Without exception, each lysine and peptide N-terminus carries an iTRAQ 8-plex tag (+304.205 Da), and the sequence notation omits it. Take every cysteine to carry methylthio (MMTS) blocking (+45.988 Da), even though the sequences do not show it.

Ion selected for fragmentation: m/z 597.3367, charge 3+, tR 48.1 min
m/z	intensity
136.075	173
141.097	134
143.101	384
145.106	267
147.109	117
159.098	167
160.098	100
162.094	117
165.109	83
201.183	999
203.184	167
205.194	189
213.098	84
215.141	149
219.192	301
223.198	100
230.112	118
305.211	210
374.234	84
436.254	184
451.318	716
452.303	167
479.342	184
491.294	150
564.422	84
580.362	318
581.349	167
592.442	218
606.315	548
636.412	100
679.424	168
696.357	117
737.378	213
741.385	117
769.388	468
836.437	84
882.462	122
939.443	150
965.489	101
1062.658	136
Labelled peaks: imm(Y) (136.075); tag ion (305.211); y1 (451.318); b1 (491.294); y2 (580.362); b2 (606.315); y3 (679.424); a3 (741.385); b3 (769.388); b4 (882.462); b5-18 (965.489)
Match: WDYLTQVEK
Conf.: confident
Not ruled out: none close
Modifications: only the fixed ones | Error: +0.6 ppm | Intensity explained: 37% | Backbone bonds with an ion: 7 of 8 | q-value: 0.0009 | Observed mass: 1788.988 Da | Order not shown by the fragments: T5-Q6

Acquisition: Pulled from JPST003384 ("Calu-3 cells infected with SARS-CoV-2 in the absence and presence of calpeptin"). The sample analysed here came from Homo sapiens. Recorded for this sample: strain: Calu-3; material: cells. Protease for the digest: trypsin. Instrument: TripleTOF 5600.